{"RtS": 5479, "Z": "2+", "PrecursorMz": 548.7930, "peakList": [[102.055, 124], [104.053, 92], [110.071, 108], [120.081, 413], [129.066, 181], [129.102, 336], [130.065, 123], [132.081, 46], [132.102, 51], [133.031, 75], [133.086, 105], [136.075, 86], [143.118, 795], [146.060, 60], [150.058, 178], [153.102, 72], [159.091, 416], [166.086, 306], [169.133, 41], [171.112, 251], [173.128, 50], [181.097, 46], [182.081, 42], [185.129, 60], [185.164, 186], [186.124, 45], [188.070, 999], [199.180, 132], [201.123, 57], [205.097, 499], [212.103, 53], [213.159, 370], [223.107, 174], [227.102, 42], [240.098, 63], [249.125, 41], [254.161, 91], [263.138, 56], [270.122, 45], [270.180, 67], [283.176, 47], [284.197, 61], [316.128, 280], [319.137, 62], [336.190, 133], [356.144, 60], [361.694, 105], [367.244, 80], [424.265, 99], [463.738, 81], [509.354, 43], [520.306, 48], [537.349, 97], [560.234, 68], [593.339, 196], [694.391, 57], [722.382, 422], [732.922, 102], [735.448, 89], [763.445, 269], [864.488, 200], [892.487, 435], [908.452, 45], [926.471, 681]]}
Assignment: GLPRLPEEW
Certainty: secure, 99%
Mods: none; Molecular formula: C51H77N13O14; Precursor error: +0.1 ppm; Bonds covered: 5 of 8; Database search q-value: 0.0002; Protein match: Heat shock protein beta-1 (HSPB1, P04792); Protein positions: 34-42; Taxon: Homo sapiens; Residues whose order the peaks leave open: G1-L2, P3-R4, P6-E7
Peak assignments: 143.118 is a2, 926.471 is y7, 205.097 is y1, 892.487 is b8, 722.382 is internal PRLPEE, 159.091 is W immonium, 316.128 is y2-18, 763.445 is b7, 171.112 is b2, 864.488 is a8, 593.339 is internal PRLPE, 102.055 is E immonium, 424.265 is b4, 537.349 is b5, 735.448 is a7, 463.738 is y7^2, 367.244 is internal LPR, 153.102 is b2-18, 560.234 is y4, 356.144 is internal PEE, 908.452 is y7-18, 509.354 is a5

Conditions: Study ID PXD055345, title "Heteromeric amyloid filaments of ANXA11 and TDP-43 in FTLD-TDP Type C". Sample species: Homo sapiens. Recorded for this sample: material: prefrontal cortex, sarkosyl-insoluble filament extract; clinical group: FTLD-TDP type C; extract: sarkosyl-insoluble, chymotrypsin digest; fraction: 4. The sample was digested using chymotrypsin. Run on Q Exactive Plus, fragmented with HCD.